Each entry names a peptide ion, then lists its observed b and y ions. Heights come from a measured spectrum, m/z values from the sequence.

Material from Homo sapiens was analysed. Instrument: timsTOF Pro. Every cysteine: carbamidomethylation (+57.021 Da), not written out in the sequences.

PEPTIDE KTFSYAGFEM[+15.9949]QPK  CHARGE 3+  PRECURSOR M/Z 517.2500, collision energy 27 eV
244.166 33 y2
372.224 13 y3
377.218 11 b3
398.189 16 y6++
464.250 23 b4
516.245 31 b9++
519.260 41 y4
627.314 58 b5
648.302 100 y5
698.351 25 b6
755.372 17 b7
795.371 15 y6
852.392 39 y7
902.441 32 b8
923.429 5 y8
1086.492 18 y9
1173.525 5 y10

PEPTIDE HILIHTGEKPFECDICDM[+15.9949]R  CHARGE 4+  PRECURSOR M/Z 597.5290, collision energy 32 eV
251.150 100 b2
307.692 34 b5++
322.154 22 y2
358.216 18 b6++
364.234 63 b3
437.181 21 y3
451.248 36 b8++
477.318 73 b4
493.180 29 y7++
515.296 22 b9++
563.822 19 b10++
597.212 42 y4
614.377 20 b5
637.356 34 b11++
701.878 23 b12++
710.296 25 y5
715.425 21 b6
743.810 21 y11++
781.893 22 b13++
825.323 21 y6
836.842 20 y13++
839.406 26 b14++
887.366 33 y14++
895.948 25 b15++
901.489 28 b8
955.895 27 y15++
985.354 17 y7
1114.396 23 y8
1125.521 20 y18++
1358.517 27 y10

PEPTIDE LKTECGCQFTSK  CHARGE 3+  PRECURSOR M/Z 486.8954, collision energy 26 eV
234.145 47 y2
242.186 53 b2
335.193 92 y3
343.234 15 b3
385.679 61 y6++
472.277 37 b4
482.261 100 y4
489.213 14 b8++
494.205 43 y8++
609.250 14 y10++
610.320 31 y5
632.307 8 b5
673.297 72 y11++
689.329 31 b6
770.350 34 y6
827.372 37 y7
849.359 17 b7
977.418 49 b8
1116.445 10 y9
1217.493 52 y10

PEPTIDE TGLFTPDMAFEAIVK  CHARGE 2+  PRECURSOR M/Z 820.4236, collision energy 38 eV
246.181 26 y2
272.160 85 b3
359.265 12 y3
419.229 47 b4
430.302 28 y4
520.277 66 b5
559.345 12 y5
617.329 12 b6
706.413 32 y6
777.451 30 y7
863.397 15 b8
908.491 30 y8
934.434 17 b9
1023.518 27 y9
1120.571 100 y10
1221.618 33 y11
1281.582 16 b12
1368.687 3 y12
1394.666 9 b13

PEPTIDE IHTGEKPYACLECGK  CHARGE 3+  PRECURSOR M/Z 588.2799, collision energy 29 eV
204.134 5 y2
251.150 23 b2
352.198 22 b3
364.165 42 y3
463.740 32 b8++
493.208 44 y4
499.259 43 b9++
538.262 20 b5
549.241 54 y9++
579.274 48 b10++
606.292 19 y5
613.289 46 y10++
635.816 32 b11++
666.357 25 b6
677.810 38 y11++
706.321 24 y12++
756.845 100 y13++
766.322 50 y6
825.374 23 y14++
837.359 23 y7
926.473 34 b8
1000.423 33 y8
1097.475 35 y9
1512.682 13 y13

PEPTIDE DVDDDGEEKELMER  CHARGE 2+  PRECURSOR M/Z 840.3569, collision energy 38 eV
215.103 64 b2
330.130 100 b3
435.202 31 y3
445.157 94 b4
548.286 32 y4
560.183 28 b5
617.205 21 b6
677.329 23 y5
746.247 38 b7
805.424 64 y6
875.290 43 b8
1003.385 22 b9
1063.509 25 y8
1120.530 28 y9
1235.557 55 y10
1350.584 11 y11
1465.611 39 y12

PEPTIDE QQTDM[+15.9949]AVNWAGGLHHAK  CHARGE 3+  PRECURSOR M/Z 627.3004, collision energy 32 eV
218.150 55 y2
303.180 41 y5++
331.690 30 y6++
355.209 49 y3
360.201 26 y7++
395.720 31 y8++
473.199 32 b4
488.759 24 y9++
492.268 100 y4
545.781 42 y10++
605.352 28 y5
620.234 21 b5
630.833 21 y12++
662.373 39 y6
691.272 52 b6
704.351 43 y13++
719.395 89 y7
761.865 7 y14++
790.340 14 b7
790.432 59 y8
812.388 20 y15++
876.418 14 y16++
904.383 37 b8
976.511 14 y9
1090.554 16 y10

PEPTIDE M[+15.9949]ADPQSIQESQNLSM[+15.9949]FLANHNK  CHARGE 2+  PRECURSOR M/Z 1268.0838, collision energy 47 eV
512.258 70 y4
559.218 100 b5
759.334 79 b7
1077.515 25 y9
1304.642 50 y11
1432.700 38 y12